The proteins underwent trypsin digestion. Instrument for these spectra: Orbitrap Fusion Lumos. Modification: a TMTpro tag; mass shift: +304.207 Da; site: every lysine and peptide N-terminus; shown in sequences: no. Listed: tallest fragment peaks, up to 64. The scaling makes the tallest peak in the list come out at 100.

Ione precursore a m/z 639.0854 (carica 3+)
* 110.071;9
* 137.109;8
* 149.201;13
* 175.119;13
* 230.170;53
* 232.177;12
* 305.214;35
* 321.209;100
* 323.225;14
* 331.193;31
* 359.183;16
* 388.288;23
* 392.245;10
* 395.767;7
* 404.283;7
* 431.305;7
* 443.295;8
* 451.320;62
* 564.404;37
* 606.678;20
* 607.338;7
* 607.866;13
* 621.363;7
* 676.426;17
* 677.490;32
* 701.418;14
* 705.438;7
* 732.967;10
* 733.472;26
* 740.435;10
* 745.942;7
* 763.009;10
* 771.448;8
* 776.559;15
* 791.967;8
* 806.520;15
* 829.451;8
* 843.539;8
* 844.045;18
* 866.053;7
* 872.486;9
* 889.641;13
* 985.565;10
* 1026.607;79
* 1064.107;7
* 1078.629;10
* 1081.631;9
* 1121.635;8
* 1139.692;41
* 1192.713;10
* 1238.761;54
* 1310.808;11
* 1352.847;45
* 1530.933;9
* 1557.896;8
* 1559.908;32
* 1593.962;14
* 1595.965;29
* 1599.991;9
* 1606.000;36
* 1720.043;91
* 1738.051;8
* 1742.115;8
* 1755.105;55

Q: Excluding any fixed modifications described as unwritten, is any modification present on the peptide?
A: No reportable modification.

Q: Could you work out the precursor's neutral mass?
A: Taking the proton mass 1.00728 off the m/z and then multiplying by 3 gives 1914.234 Da.

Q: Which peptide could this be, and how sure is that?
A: SSKDIVLLK (confidence 99%)

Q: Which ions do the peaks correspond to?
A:
305.214 tag ion
392.245 b1
451.320 y1
564.404 y2
676.426 b7^2+
677.490 y3
732.967 b8^2+
776.559 y4
889.641 y5
1026.607 b4
1139.692 b5
1238.761 b6